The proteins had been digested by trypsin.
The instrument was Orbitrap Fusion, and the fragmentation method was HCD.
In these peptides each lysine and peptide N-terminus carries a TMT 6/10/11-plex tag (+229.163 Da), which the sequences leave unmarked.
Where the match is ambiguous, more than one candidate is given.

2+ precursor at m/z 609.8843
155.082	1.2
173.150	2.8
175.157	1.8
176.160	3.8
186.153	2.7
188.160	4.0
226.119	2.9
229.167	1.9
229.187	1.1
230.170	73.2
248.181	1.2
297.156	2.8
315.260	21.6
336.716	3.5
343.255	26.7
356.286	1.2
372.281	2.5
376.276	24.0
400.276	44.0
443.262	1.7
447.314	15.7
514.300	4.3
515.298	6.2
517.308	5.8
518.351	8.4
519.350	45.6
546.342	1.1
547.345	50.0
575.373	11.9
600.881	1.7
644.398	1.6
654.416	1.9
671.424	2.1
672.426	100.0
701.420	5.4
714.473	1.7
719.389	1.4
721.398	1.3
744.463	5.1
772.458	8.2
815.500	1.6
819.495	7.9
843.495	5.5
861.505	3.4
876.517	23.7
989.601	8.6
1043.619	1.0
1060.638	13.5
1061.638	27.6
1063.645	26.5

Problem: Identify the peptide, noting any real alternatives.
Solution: LGFPGAAK
Reliability: secure, 99%

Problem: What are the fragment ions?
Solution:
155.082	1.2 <internal PG>
173.150	2.8 <?>
175.157	1.8 <?>
176.160	3.8 <?>
186.153	2.7 <?>
188.160	4.0 <?>
226.119	2.9 <internal PGA>
229.167	1.9 <?>
229.187	1.1 <?>
230.170	73.2 <cleaved tag>
248.181	1.2 <?>
297.156	2.8 <internal PGAA>
315.260	21.6 <a1>
336.716	3.5 <y5(2+)>
343.255	26.7 <b1>
356.286	1.2 <?>
372.281	2.5 <a2>
376.276	24.0 <y1>
400.276	44.0 <b2>
443.262	1.7 <?>
447.314	15.7 <y2>
514.300	4.3 <?>
515.298	6.2 <?>
517.308	5.8 <?>
518.351	8.4 <y3>
519.350	45.6 <a3>
546.342	1.1 <?>
547.345	50.0 <b3>
575.373	11.9 <y4>
600.881	1.7 <prec-18(2+)>
644.398	1.6 <b4>
654.416	1.9 <?>
671.424	2.1 <?>
672.426	100.0 <y5>
701.420	5.4 <b5>
714.473	1.7 <?>
719.389	1.4 <?>
721.398	1.3 <?>
744.463	5.1 <a6>
772.458	8.2 <b6>
815.500	1.6 <a7>
819.495	7.9 <y6>
843.495	5.5 <b7>
861.505	3.4 <?>
876.517	23.7 <y7>
989.601	8.6 <?>
1043.619	1.0 <?>
1060.638	13.5 <?>
1061.638	27.6 <?>
1063.645	26.5 <?>

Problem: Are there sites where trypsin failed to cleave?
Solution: No missed cleavages.

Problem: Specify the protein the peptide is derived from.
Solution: propanoyl-CoA C-acyltransferase (Dmel\CG17597, Q9VJ44), residues 397 to 404.

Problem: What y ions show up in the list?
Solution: y1, y2, y3, y4, y5, y6 and y7.

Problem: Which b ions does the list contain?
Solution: b1, b2, b3, b4, b5, b6 and b7.